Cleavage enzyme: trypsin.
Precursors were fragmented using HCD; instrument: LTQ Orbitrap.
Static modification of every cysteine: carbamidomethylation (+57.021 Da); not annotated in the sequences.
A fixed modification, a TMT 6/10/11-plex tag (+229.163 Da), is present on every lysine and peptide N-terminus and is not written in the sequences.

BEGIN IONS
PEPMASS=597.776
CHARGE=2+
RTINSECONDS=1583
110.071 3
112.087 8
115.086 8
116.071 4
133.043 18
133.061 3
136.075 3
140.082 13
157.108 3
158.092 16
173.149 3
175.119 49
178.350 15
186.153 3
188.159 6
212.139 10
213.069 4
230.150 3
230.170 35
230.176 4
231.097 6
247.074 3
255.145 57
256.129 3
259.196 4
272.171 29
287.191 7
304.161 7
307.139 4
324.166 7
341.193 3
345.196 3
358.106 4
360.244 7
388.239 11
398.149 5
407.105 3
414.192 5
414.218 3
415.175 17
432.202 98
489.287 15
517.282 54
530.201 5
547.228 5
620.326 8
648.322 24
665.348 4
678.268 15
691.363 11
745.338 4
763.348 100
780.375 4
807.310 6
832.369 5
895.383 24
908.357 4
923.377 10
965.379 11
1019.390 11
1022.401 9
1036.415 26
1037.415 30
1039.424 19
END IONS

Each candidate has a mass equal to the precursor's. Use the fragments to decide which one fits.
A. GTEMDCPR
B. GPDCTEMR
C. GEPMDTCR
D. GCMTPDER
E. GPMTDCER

Chosen: A (GTEMDCPR).

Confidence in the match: firm, 99%
Peak labels: 763.348 = b5, 432.202 = y3, 255.145 = y2-NH3, 517.282 = b3, 175.119 = y1, 230.170 = intact tag, 272.171 = y2, 895.383 = a6, 648.322 = b4, 133.043 = imm. C(cam), 415.175 = y3-NH3, 158.092 = y1-NH3, 678.268 = y5, 489.287 = a3, 388.239 = b2, 923.377 = b6, 620.326 = a4, 112.087 = imm. R-NH3, 360.244 = a2, 287.191 = b1, 231.097 = int(TE), 807.310 = y6, 414.192 = y3-H2O, 530.201 = y4-NH3, 547.228 = y4, 745.338 = b5-H2O, 259.196 = a1, 908.357 = y7, 407.105 = int(MDC), 157.108 = y1-H2O, 247.074 = int(MD)